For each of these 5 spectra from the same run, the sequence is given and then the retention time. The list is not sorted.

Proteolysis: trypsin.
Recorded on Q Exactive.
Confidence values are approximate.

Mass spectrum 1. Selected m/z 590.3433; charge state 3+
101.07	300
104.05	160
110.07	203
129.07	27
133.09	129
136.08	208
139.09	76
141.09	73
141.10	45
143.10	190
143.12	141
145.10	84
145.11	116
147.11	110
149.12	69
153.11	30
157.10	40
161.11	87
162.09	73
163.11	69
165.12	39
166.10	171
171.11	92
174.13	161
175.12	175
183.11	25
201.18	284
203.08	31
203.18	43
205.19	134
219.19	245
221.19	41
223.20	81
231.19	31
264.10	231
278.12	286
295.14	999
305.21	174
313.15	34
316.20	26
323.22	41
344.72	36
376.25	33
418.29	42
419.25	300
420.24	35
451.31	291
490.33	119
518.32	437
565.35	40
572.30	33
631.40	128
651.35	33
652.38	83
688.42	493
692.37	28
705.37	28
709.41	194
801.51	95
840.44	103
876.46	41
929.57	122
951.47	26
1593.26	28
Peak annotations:
451.31 → y1
565.35 → y2
652.38 → y3
709.41 → y4
840.44 → y5
419.25 → b1
518.32 → b2
631.40 → b3
688.42 → b4
801.51 → b5
929.57 → b6
490.33 → a2
101.07 → Q immonium
104.05 → M immonium
305.21 → tag ion
First choice: [iTRAQ8plex]-NVIGLQMGSNK[iTRAQ8plex] (0.99)
tR = 26.7 min

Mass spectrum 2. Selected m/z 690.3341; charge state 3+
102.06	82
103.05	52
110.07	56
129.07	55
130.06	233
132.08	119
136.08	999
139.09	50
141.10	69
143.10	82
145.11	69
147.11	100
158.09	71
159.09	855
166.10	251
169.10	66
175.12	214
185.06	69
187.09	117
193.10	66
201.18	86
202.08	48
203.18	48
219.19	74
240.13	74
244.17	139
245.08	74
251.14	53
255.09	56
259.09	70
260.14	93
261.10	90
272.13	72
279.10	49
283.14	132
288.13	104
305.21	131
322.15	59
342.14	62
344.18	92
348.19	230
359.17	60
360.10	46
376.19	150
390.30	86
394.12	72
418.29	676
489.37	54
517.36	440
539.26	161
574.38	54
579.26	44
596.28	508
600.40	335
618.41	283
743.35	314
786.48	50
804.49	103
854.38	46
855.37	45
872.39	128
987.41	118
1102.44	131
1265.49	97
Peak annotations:
175.12 → y1
376.19 → y3
539.26 → y4
596.28 → y5
743.35 → y6
872.39 → y7
987.41 → y8
1102.44 → y9
1265.49 → y10
418.29 → b1
618.41 → b3
804.49 → b4
158.09 → y1-NH3
272.13 → y2-NH3
359.17 → y3-NH3
579.26 → y5-NH3
854.38 → y7-H2O
855.37 → y7-NH3
600.40 → b3-H2O
786.48 → b4-H2O
390.30 → a1
202.08 → internal-SN
245.08 → internal-N[Deamidated]E
279.10 → internal-YD
360.10 → internal-DN[Deamidated]E
394.12 → internal-YDN[Deamidated]
102.06 → E immonium
136.08 → Y immonium
159.09 → W immonium
305.21 → tag ion
First choice: [iTRAQ8plex]-LISWYDN[Deamidated]EFGYSNR (0.99)
tR = 56.6 min

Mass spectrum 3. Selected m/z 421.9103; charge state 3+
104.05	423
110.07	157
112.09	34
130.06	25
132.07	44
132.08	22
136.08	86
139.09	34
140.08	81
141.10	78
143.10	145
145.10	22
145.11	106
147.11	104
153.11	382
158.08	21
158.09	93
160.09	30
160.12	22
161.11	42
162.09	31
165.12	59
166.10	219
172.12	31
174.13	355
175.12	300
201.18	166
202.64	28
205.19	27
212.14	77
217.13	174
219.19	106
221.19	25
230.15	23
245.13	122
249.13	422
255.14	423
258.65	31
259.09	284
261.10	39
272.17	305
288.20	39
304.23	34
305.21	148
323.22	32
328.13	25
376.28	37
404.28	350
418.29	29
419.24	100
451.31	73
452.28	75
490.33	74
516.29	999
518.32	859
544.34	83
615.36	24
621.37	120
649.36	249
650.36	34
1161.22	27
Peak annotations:
175.12 → y1
272.17 → y2
419.24 → y3
516.29 → y4
258.65 → y4^2
615.36 → y5
404.28 → b1
518.32 → b2
649.36 → b3
158.09 → y1-NH3
255.14 → y2-NH3
376.28 → a1
490.33 → a2
621.37 → a3
217.13 → internal-PF-CO
245.13 → internal-PF
104.05 → M immonium
112.09 → R-NH3 immonium
305.21 → tag ion
First choice: [iTRAQ8plex]-VNMVPFPR (0.99)
tR = 40.3 min

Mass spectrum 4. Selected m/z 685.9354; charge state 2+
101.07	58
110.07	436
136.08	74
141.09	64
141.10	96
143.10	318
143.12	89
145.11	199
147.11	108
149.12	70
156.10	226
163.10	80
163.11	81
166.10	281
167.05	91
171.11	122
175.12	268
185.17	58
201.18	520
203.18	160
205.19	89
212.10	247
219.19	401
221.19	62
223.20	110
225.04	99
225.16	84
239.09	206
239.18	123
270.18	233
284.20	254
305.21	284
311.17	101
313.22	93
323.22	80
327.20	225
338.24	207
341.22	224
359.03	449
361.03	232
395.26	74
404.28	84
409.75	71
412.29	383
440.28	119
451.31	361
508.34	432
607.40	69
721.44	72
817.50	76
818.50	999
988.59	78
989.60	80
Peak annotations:
451.31 → y1
508.34 → y2
607.40 → y3
721.44 → y4
818.50 → y5
409.75 → y5^2
988.59 → y7
171.11 → b2
284.20 → b3
440.28 → b5
143.12 → a2
412.29 → a5
270.18 → internal-GIV
311.17 → internal-PNV
327.20 → internal-GIVG
305.21 → tag ion
First choice: IGIVGLPNVGK[iTRAQ8plex] (0.99)
tR = 40.5 min

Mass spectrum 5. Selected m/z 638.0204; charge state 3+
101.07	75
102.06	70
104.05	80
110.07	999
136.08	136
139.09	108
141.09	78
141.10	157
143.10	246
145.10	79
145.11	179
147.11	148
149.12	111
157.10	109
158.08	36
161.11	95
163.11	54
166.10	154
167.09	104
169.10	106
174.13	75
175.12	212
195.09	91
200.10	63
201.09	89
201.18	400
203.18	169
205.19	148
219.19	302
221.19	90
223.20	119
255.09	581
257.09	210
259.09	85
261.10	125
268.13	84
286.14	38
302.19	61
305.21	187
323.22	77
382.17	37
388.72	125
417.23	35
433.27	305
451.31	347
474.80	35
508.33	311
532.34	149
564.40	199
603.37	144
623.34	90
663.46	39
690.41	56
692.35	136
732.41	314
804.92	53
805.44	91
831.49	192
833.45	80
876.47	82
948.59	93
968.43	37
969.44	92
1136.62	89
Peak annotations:
451.31 → y1
508.33 → y2
388.72 → y4^2
833.45 → y5
417.23 → y5^2
433.27 → b1
532.34 → b2
603.37 → b3
732.41 → b4
831.49 → b5
1136.62 → b8
101.07 → Q immonium
102.06 → E immonium
104.05 → M immonium
110.07 → H immonium
305.21 → tag ion
First choice: [iTRAQ8plex]-QVAEVFTGHMGK[iTRAQ8plex] (0.99)
tR = 31.6 min